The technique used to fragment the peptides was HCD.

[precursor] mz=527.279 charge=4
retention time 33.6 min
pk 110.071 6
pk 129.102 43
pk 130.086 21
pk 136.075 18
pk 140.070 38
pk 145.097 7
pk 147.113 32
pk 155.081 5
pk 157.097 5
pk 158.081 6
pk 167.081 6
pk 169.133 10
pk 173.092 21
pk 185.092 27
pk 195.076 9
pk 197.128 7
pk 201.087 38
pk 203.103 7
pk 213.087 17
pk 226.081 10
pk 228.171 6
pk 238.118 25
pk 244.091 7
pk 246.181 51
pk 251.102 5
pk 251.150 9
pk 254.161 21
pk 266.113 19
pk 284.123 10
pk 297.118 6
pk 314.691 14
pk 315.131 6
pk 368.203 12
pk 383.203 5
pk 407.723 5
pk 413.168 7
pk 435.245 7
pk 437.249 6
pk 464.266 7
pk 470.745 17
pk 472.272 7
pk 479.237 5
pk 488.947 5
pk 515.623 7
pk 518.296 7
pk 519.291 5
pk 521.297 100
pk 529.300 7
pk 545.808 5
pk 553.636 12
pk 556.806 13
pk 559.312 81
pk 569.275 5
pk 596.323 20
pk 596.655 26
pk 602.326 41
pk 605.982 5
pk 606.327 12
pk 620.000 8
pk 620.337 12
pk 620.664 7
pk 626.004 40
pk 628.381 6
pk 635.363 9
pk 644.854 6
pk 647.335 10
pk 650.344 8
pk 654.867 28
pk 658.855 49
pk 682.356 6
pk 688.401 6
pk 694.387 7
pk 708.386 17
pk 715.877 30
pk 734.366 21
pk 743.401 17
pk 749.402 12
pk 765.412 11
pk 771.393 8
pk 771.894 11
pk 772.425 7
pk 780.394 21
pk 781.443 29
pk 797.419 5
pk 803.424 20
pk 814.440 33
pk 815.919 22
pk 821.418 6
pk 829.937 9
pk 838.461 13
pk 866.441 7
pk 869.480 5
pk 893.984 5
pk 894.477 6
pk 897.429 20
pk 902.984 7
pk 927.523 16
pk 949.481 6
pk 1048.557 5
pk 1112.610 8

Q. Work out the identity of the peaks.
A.
147.113,y1
246.181,y2
472.272,y4
628.381,y5
314.691,y5^2+
743.401,y6
814.440,y7
407.723,y7^2+
927.523,y8
464.266,y8^2+
1112.610,y10
556.806,y10^2+
654.867,y12^2+
488.947,y13^3+
781.443,y14^2+
521.297,y14^3+
838.461,y15^2+
559.312,y15^3+
902.984,y16^2+
602.326,y16^3+
626.004,y17^3+
682.356,b13^2+
866.441,b16^2+
129.102,y1-H2O
130.086,y1-NH3
228.171,y2-H2O
797.419,y7-NH3
519.291,y9-H2O^2+
893.984,y16-H2O^2+
894.477,y16-NH3^2+
213.087,b2-H2O
284.123,b3-H2O
413.168,b4-H2O
203.103,a2
145.097,int(TA-CO)
155.081,int(TA-H2O)
157.097,int(VG)
169.133,int(PV-CO)
173.092,int(TA)
197.128,int(PV)
201.087,int(AE)
226.081,int(EN-H2O)
244.091,int(EN)
254.161,int(PR)
297.118,int(AEN-H2O)
315.131,int(AEN)
368.203,int(NPR)
383.203,int(RPE)
635.363,int(PRPVGQ)

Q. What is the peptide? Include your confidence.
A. ETAENPRPVGQLADRPEVK
ID confidence: 0.99

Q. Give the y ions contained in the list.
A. y1, y2, y4, y5, y6, y7, y8, y10, y12, y13, y14, y15, y16 and y17.

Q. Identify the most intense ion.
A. The ion at m/z 521.297 is y14^3+, corresponding to the last 14 residues (PRPVGQLADRPEVK), charge 3+.

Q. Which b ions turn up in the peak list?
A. b13 and b16.

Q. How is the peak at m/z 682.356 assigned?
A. You are looking at b13^2+ at m/z 682.356, which corresponds to the first 13 residues (ETAENPRPVGQLA), charge 2+.